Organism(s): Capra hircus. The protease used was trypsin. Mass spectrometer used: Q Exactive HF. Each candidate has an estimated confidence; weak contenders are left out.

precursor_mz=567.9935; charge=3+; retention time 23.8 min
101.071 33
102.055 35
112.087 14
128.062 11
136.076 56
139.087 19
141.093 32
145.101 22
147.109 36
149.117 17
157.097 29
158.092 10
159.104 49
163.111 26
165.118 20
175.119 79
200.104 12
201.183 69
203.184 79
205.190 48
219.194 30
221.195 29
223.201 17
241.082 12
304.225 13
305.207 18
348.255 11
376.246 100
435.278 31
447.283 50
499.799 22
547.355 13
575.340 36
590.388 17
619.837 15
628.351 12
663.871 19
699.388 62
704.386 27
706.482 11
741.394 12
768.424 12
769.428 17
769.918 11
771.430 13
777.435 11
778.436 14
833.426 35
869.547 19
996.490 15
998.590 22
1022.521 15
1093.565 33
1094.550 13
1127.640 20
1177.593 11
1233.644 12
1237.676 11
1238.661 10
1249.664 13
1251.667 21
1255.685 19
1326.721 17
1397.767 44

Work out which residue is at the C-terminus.
R, that is, arginine.

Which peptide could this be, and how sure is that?
[iTRAQ8plex]-AAQEEYVK[iTRAQ8plex]R
How sure: 99%

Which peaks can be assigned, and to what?
immonium Q at 101.071; immonium E at 102.055; immonium R-NH3 at 112.087; immonium Y at 136.076; y1-NH3 at 158.092; y1 at 175.119; AQ internal at 200.104; a1 at 348.255; b1 at 376.246; y4++ at 435.278; b2 at 447.283; y5++ at 499.799; a3 at 547.355; b3 at 575.340; y2-NH3 at 590.388; y7-NH3++ at 619.837; y7++ at 628.351; y8++ at 663.871; b4 at 704.386; y3 at 706.482; b5 at 833.426; y4 at 869.547; b6 at 996.490; y5 at 998.590; y6 at 1127.640; y7-H2O at 1237.676; y7-NH3 at 1238.661; y7 at 1255.685; y8 at 1326.721

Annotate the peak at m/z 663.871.
m/z 663.871 corresponds to y8++, i.e. the last 8 residues (AQEEYVKR), charge 2+.

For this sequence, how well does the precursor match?
The m/z calculates to 567.9963, so the error is -4.9 ppm.

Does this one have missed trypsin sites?
1: after K8.